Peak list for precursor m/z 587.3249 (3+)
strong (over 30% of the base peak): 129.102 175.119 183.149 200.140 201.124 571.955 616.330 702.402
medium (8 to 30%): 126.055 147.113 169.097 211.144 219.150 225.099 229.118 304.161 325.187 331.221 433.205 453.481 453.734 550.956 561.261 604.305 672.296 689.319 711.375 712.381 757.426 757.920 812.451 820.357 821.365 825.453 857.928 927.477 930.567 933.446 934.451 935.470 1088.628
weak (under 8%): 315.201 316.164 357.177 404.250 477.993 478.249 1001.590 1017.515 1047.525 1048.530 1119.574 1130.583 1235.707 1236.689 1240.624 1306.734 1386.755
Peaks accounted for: 147.113 = y1 | 930.567 = y8 | 1001.590 = y9 | 1088.628 = y10 | 1235.707 = y11 | 1306.734 = y12 | 702.402 = y13^2 | 229.118 = b2 | 357.177 = b3 | 129.102 = y1-18 | 1386.755 = y13-17 | 757.426 = y14-18^2 | 757.920 = y14-17^2 | 201.124 = a2 | 316.164 = int. PAF
Sequences that fit:
#1 DIQPAFSADDIAKIKK, very high
Chemical formula: C79H130N20O25
Precursor mass error: +0.7 ppm
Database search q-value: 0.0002
From protein: DNA replication licensing factor MCM3 (Mcm3, P25206)
Organism: Mus musculus
Measured neutral mass: 1758.953 Da

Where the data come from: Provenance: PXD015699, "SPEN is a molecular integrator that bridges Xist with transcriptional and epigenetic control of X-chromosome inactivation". The sample was prepared from Mus musculus. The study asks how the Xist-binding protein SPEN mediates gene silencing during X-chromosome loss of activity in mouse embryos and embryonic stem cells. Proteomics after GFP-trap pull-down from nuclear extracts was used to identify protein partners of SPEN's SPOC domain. Experimental condition: material: nuclear extract; extract: GFP-trap immunoprecipitate. The digesting enzyme was trypsin. Recorded with HCD fragmentation (instrument: Q Exactive HF-X).